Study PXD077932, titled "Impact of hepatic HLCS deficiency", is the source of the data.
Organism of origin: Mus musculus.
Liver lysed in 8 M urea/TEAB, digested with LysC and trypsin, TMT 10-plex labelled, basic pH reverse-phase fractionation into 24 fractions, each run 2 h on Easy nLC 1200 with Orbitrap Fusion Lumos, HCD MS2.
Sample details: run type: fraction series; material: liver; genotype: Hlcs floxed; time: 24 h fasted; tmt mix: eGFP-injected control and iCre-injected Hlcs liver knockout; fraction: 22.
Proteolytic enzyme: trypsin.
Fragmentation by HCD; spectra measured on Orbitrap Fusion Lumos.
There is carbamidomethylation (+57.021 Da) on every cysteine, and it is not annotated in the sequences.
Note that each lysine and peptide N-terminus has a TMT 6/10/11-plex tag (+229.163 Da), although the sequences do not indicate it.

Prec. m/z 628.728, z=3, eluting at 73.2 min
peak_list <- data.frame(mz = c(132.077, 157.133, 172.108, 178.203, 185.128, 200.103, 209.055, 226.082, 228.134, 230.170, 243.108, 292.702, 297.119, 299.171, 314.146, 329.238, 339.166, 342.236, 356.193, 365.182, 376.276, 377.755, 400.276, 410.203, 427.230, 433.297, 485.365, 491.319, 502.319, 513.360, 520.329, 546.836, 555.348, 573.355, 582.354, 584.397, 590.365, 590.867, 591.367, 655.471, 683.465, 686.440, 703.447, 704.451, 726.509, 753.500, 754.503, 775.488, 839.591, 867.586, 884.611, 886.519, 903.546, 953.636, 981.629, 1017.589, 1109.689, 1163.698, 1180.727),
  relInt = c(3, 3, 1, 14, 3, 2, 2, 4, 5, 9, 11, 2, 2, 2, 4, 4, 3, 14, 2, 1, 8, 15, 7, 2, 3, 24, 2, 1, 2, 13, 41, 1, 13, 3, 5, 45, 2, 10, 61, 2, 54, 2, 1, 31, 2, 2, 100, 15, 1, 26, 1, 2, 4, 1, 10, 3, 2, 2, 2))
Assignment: VAIAVAINQAIASGK
Reliability: 99%
Share of listed intensity explained: 84%; Protein: Urocanate hydratase (Uroc1, Q8VC12); Position in protein: 520-534; Protein's organism: Mus musculus; Measured neutral mass: 1883.162 Da; Order not shown by the fragments: none
Labelled peaks: y1 = 376.276, y2 = 433.297, y3 = 520.329, y4 = 591.367, y5 = 704.451, y6 = 775.488, y7 = 903.546, y8 = 1017.589, b1 = 329.238, b2 = 400.276, b3 = 513.360, b4 = 584.397, b5 = 683.465, b6 = 754.503, b7 = 867.586, b8 = 981.629, b9 = 1109.689, b10 = 1180.727, y3-H2O = 502.319, y4-H2O = 573.355, y5-H2O = 686.440, y7-NH3 = 886.519, b10-NH3 = 1163.698, a3 = 485.365, a5 = 655.471, a6 = 726.509, a7 = 839.591, a8 = 953.636, int(AI-CO) = 157.133, int(QA-CO) = 172.108, int(AI) = 185.128, int(QA) = 200.103, int(IN) = 228.134, int(NQ) = 243.108, int(AIN) = 299.171, int(NQA) = 314.146, int(INQ) = 356.193, int(AINQ) = 427.230, tag ion = 230.170